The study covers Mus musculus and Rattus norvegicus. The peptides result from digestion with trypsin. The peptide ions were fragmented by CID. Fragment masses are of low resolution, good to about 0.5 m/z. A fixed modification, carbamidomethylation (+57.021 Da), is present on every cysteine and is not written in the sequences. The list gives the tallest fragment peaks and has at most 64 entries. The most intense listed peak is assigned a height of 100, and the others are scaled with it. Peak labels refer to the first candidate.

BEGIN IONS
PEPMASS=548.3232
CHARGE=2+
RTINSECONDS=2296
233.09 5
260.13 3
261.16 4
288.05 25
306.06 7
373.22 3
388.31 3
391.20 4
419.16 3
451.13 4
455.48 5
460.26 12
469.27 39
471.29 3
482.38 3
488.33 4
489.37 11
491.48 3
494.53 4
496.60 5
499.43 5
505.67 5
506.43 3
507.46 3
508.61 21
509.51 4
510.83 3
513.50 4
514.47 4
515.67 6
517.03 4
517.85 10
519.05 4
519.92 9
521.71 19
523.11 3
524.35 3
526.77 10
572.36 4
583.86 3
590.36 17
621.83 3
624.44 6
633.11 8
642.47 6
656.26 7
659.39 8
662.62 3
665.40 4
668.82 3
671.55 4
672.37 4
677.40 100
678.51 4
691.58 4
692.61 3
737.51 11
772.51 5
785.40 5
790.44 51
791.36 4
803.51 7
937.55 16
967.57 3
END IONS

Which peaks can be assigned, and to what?
288.05 b3-H2O, 306.06 b3, 388.31 y3, 391.20 a4, 419.16 b4, 460.26 y8-H2O²⁺, 469.27 y8²⁺, 471.29 y4-H2O, 488.33 b5-H2O, 489.37 y4, 519.92 y9²⁺, 572.36 y5-H2O, 590.36 y5, 659.39 y6-H2O, 677.40 y6, 678.51 y6+i, 772.51 y7-H2O, 790.44 y7, 791.36 y7+i, 803.51 b8-H2O, 937.55 y8

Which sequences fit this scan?
GTFLSTTLKK [near certain]

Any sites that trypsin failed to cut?
Yes: after K9 (1 in all).

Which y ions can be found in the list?
y3, y4, y5, y6, y7, y8 and y9.